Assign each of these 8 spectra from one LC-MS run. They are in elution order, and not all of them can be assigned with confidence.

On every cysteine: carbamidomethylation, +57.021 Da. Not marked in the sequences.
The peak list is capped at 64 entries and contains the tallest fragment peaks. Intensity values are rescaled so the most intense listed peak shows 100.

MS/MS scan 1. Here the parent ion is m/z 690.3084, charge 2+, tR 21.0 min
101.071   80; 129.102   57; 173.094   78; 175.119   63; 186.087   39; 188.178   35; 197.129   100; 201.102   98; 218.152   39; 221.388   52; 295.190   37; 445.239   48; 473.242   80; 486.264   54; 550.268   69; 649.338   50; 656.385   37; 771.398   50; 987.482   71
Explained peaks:
  175.12 y1 +R
  550.27 y4 +EVM(+15.99)
  649.34 y5 +V
  486.26 y4-CH4SO
  771.40 y7-CH4SO
  173.09 a2
  101.07 imm Q
Best hit: AEQTDDAVEVM(+15.99)R
Match confidence: probable
Close rivals: -
Mass error: -0.9 ppm
Intensity explained: 39%
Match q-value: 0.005
Residues whose order the peaks leave open: A1-A7, E9-M11

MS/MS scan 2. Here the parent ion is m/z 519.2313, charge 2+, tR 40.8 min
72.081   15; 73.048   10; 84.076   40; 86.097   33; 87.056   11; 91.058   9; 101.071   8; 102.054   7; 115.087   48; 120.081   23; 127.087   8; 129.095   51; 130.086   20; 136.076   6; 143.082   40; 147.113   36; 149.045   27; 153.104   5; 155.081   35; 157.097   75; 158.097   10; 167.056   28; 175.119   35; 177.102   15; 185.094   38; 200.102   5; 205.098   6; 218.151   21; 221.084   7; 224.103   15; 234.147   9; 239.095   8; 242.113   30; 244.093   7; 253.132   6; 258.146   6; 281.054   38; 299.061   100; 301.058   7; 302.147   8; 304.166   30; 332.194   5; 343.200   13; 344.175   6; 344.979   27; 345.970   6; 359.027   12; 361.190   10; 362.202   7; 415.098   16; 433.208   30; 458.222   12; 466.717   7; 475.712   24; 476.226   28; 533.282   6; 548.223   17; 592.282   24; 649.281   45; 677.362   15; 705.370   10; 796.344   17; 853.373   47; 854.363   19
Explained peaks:
  175.12 y1 +R
  304.17 y2 +E
  433.21 y3 +E
  548.22 y4 +D
  649.28 y5 +T
  796.34 y6 +F
  853.37 y7 +G
  475.71 y8++ +P
  185.09 b2 +SP
  242.11 b3 +G
  466.72 y8-H2O++
  224.10 b3-H2O
  157.10 a2
  102.05 imm E
  120.08 imm F
Best hit: SPGFTDEER
Match confidence: confident
Close rivals: -
Mass error: +1.8 ppm
Intensity explained: 33%
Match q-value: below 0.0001
Residues whose order the peaks leave open: none

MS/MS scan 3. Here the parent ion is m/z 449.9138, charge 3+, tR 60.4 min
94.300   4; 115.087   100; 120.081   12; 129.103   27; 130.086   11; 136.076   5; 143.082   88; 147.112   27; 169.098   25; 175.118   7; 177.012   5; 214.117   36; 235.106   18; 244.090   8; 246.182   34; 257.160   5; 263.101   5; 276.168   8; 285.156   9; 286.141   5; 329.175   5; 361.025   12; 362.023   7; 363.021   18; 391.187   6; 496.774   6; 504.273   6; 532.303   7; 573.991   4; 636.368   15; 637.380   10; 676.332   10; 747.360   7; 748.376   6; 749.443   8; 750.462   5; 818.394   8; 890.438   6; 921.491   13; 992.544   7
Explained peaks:
  147.11 y1 +K
  246.18 y2 +V
  636.37 y5 +FKD
  749.44 y6 +I
  921.49 y8 +GD
  992.54 y9 +A
  496.77 y9++
  532.30 y10++ +A
  143.08 b2 +AA
  214.12 b3 +A
  285.16 b4 +A
  129.10 y1-H2O
  130.09 y1-NH3
  115.09 a2
  257.16 a4
  276.17 internal FK
  286.14 internal GDI
  120.08 imm F
Best hit: AAAAAAGDIFKDVK
Match confidence: confident
Close rivals: -
Mass error: +0.1 ppm
Intensity explained: 69%
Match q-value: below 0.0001
Residues whose order the peaks leave open: G7-D8, F10-D12

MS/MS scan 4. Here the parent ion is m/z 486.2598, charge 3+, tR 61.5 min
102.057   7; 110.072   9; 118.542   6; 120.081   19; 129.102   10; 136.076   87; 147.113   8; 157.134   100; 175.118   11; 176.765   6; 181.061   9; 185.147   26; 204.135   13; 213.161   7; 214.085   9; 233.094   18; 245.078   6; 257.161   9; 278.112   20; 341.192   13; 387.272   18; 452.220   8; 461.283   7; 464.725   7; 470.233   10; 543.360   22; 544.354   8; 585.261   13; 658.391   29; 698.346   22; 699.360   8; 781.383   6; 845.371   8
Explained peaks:
  175.12 y1 +R
  387.27 y3 +IV
  543.36 y5 +GV
  658.39 y6 +D
  213.16 b2 +VI
  257.16 y2-NH3
  781.38 b7-H2O
  102.06 imm E
Best hit: VIDENEVDGVIVR
Match confidence: probable
Close rivals: -
Mass error: +0.4 ppm
Intensity explained: 20%
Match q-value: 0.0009
Residues whose order the peaks leave open: V1-I2, D3-V7, G9-V10, I11-V12
Probably mixed in: AIYNFM(+15.99)LDEHGK (3+, m/z 485.23): y1 147.11, y2 204.14, y3 341.19, y4 470.23, y5 585.26, y6 698.35

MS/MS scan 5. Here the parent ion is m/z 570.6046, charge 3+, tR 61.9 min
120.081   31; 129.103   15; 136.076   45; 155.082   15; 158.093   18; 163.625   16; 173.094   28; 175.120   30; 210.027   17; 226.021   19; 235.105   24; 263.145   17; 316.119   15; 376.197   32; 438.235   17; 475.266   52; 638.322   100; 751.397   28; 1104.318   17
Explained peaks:
  175.12 y1 +R
  376.20 y3 +NS
  475.27 y4 +V
  638.32 y5 +Y
  751.40 y6 +I
  316.12 b3 +AED
  158.09 y1-NH3
  173.09 a2
  136.08 imm Y
Best hit: AEDATNLDEIYVNSR
Match confidence: probable
Close rivals: -
Mass error: +0.9 ppm
Intensity explained: 65%
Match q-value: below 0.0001
Residues whose order the peaks leave open: A1-D3, A4-E9, N13-S14

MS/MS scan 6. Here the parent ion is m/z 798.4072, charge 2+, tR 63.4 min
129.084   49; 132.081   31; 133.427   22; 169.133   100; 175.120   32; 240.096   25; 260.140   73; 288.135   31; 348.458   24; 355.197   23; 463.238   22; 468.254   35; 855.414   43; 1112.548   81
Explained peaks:
  468.25 y4
  855.41 y8
  1112.55 y11 +GTV
  288.14 b2 +TW
  260.14 a2
  355.20 internal PVGT
Best hit: TWPVGTVSNSVSYAK
Match confidence: probable
Close rivals: -
Mass error: +0.5 ppm
Intensity explained: 48%
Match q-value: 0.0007
Residues whose order the peaks leave open: T1-W2, P3-V4, G5-V7, S8-V11, S12-K15

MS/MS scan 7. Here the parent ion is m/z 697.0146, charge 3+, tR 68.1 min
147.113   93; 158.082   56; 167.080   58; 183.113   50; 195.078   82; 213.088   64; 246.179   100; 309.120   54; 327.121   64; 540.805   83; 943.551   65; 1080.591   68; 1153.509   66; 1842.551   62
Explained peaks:
  147.11 y1 +K
  246.18 y2 +V
  943.55 y8
  1080.59 y9 +H
  540.81 y9++
  213.09 b2-H2O
Best hit: ETNQYMEIHDQELVIVK
Match confidence: probable
Close rivals: -
Mass error: +1.1 ppm
Intensity explained: 49%
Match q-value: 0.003
Residues whose order the peaks leave open: E1-I8, D10-I15

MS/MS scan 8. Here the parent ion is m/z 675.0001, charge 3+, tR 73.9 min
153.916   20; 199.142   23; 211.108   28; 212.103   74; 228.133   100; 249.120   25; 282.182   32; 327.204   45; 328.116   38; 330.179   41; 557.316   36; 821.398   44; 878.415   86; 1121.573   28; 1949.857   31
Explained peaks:
  821.40 y7
  878.42 y8 +G
  228.13 b2 +VQ
  327.20 b3 +V
  211.11 b2-NH3
  199.14 internal VV
  212.10 internal PN
  328.12 internal PDD
Best hit: VQVVTFMPNEGPDDLYAK
Match confidence: possible
Close rivals: -

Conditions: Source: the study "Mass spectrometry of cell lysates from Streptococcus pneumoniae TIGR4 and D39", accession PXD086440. The study covers Streptococcus pneumoniae TIGR4 and Streptococcus pneumoniae D39. The sample: strain: TIGR4; genotype: wild type; material: cell lysate; extract: size-exclusion fractions 4-5, >10 kDa, SDS-PAGE band. Proteins were proteolysed with trypsin. Data acquired on Q Exactive HF.